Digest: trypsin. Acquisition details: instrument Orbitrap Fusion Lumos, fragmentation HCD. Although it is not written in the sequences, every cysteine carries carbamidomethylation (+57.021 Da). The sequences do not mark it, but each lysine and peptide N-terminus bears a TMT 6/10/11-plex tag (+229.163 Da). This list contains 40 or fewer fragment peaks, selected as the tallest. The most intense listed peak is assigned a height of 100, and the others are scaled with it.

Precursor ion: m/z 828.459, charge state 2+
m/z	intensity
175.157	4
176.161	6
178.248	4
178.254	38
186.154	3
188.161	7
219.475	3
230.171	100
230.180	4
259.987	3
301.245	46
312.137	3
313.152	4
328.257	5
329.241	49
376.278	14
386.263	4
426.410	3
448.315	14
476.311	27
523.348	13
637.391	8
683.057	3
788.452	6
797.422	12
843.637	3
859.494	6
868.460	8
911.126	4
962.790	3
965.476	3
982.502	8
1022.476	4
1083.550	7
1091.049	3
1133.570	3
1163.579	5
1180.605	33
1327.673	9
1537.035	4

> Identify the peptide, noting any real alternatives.
- VFPTNACNFK (0.99)

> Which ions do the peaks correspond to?
376.278  y1
523.348  y2
637.391  y3
797.422  y4
868.460  y5
982.502  y6
1083.550  y7
1180.605  y8
1327.673  y9
329.241  b1
476.311  b2
788.452  b5
859.494  b6
1133.570  b8
965.476  y6-NH3
1163.579  y8-NH3
301.245  a1
448.315  a2
313.152  int(PTN)
230.171  tag ion

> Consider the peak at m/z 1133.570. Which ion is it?
The ion observed at m/z 1133.570 is b8. It represents the first 8 residues (VFPTNACN), charge 1+.